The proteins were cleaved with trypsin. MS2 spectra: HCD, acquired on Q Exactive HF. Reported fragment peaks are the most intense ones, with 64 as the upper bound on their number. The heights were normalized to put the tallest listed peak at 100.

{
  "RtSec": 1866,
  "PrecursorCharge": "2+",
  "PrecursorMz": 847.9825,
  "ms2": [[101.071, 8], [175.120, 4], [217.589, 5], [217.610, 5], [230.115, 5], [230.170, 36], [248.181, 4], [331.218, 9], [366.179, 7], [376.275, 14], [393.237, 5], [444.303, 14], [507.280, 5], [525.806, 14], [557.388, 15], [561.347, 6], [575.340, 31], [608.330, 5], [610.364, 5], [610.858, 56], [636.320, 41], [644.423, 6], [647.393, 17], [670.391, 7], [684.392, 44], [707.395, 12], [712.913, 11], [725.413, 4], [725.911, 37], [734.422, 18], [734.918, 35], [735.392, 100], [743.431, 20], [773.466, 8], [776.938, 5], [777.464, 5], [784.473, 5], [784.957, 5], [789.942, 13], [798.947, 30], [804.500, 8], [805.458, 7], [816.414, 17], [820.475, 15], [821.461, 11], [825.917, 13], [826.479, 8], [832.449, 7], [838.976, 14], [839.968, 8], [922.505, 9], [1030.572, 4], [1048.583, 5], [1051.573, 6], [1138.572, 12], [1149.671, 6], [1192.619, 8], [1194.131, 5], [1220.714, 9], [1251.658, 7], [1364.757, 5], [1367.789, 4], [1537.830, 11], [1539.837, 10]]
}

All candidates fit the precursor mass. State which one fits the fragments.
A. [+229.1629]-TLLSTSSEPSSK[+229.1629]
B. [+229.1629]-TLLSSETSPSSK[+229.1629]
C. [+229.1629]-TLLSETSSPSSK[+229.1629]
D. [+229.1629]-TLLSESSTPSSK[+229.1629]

C.

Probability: 99%
Explained peaks:
m/z 376.275: y1
m/z 647.393: y4
m/z 734.422: y5
m/z 821.461: y6
m/z 922.505: y7
m/z 1138.572: y9
m/z 1251.658: y10
m/z 1364.757: y11
m/z 331.218: b1
m/z 444.303: b2
m/z 557.388: b3
m/z 644.423: b4
m/z 773.466: b5
m/z 1048.583: b8
m/z 1030.572: b8-H2O
m/z 838.976: prec-H2O++
m/z 230.170: intact tag